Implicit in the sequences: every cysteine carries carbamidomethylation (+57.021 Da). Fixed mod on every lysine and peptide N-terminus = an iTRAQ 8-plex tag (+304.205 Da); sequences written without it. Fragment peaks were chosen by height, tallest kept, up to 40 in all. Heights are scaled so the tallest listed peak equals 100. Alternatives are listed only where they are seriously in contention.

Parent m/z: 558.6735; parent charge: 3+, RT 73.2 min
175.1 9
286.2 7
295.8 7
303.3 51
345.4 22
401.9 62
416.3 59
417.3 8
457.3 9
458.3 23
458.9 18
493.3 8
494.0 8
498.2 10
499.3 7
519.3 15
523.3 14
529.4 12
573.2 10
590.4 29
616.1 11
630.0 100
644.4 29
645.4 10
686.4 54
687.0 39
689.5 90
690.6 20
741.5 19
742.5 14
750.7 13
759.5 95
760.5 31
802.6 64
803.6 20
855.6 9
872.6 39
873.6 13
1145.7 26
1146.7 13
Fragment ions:
175.1,y1
286.2,y2-17
295.8,b3^2+
303.3,y2
345.4,b4^2+
401.9,b5^2+
416.3,y3
417.3,y3 isotope
458.3,b6^2+
493.3,y8^2+
519.3,b2
529.4,y4
573.2,b8^2+
590.4,b3
630.0,b9^2+
644.4,y5
645.4,y5 isotope
686.4,b10^2+
689.5,b4
690.6,b4 isotope
741.5,b11-18^2+ or y6-18
750.7,b11^2+
759.5,y6
760.5,y6 isotope
802.6,b5
803.6,b5 isotope
872.6,y7
873.6,y7 isotope
1145.7,b8
1146.7,b8 isotope
Proposed peptide: TIAVLLDDILQR
Estimated confidence: very high, 99%
Molecular formula: C68[13C]7H132N19[15N]O22 | Theoretical neutral mass: 1673.0030 Da | Bond coverage: 10 of 11

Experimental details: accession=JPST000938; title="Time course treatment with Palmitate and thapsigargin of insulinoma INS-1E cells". This sample is of Rattus rattus origin. The digestion used trypsin. Fragmentation was carried out by CID, with LTQ Orbitrap Velos as the instrument. Fragment tolerance: 0.5 m/z.